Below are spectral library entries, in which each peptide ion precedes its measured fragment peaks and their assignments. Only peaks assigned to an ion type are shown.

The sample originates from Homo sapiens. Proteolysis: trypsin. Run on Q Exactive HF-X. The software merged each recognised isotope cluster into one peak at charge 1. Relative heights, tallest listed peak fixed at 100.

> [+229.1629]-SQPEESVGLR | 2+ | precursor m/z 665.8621
(112.087, 2) "imm R-17"
(158.092, 5) "y1-17"
(175.119, 18) "y1"
(230.170, 27) "intact tag"
(271.176, 2) "y2-17"
(289.206, 2) "a1"
(317.202, 9) "b1"
(328.198, 5) "y3-17"
(356.145, 3) "int(PEE)"
(417.265, 5) "a2"
(445.261, 13) "b2"
(531.325, 8) "y5"
(656.857, 4) "p-18(2+)"
(660.367, 5) "y6"
(671.357, 5) "b4"
(772.403, 2) "a5"
(789.409, 2) "y7"
(800.399, 6) "b5"
(869.422, 3) "b6-18"
(886.463, 12) "y8"
(887.425, 7) "b6"
(986.500, 2) "b7"
(997.496, 2) "y9-17"
(1014.522, 3) "y9"
(1043.521, 7) "b8"
(1330.716, 100) "p"
ID confidence: near certain, 99%

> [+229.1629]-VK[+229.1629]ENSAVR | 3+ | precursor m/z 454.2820
(102.055, 3) "imm E"
(112.087, 7) "imm R-17"
(158.092, 10) "y1-17"
(175.119, 42) "y1"
(230.170, 36) "intact tag"
(301.243, 2) "a1"
(329.237, 2) "b1"
(546.298, 3) "y5"
(675.341, 2) "y6"
(686.495, 2) "b2"
(815.537, 4) "b3"
(929.581, 8) "b4"
(1016.614, 19) "b5"
(1032.599, 7) "y7"
(1059.657, 11) "a6"
(1087.650, 18) "b6"
(1360.829, 100) "p"
ID confidence: near certain, 99%